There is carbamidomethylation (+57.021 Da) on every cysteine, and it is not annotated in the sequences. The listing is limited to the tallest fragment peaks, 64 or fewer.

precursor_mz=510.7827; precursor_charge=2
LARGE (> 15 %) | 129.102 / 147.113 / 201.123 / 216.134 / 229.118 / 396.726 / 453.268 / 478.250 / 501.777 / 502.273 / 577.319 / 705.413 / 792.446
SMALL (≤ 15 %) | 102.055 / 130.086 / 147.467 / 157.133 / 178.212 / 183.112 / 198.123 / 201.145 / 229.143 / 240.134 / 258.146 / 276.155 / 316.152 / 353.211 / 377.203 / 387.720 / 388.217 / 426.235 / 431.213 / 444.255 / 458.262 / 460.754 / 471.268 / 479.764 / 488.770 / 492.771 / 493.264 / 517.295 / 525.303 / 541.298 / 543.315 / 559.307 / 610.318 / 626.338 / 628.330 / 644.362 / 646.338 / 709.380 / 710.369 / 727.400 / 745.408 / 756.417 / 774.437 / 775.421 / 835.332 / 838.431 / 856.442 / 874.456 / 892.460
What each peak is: 147.113 (y1), 276.155 (y2), 377.203 (y3), 478.250 (y4), 577.319 (y5), 705.413 (y6), 353.211 (y6^2), 792.446 (y7), 396.726 (y7^2), 453.268 (y8^2), 229.118 (b2), 316.152 (b3), 543.315 (b5), 644.362 (b6), 745.408 (b7), 874.456 (b8), 129.102 (y1-H2O), 130.086 (y1-NH3), 258.146 (y2-H2O), 559.307 (y5-H2O), 774.437 (y7-H2O), 775.421 (y7-NH3), 387.720 (y7-H2O^2), 388.217 (y7-NH3^2), 426.235 (b4-H2O), 525.303 (b5-H2O), 727.400 (b7-H2O), 856.442 (b8-H2O), 201.123 (a2), 501.777 (precursor-H2O^2), 502.273 (precursor-NH3^2), 198.123 (int(SK-H2O)), 216.134 (int(SK)), 431.213 (int(VTTE)), 102.055 (immonium E)
Sequences that fit:
#1 DLSKVTTEK [0.99]
Mass error: +0.9 ppm
Explained intensity: 90%
Bonds covered: 8 of 8
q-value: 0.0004
Precursor neutral mass: 1019.551 Da

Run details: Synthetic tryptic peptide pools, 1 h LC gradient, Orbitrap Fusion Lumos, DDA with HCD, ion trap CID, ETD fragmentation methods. Recorded for this sample: run type: standard; material: synthetic tryptic peptide pool. Fragmentation: HCD. No biological sample was used; the peptides were synthesised.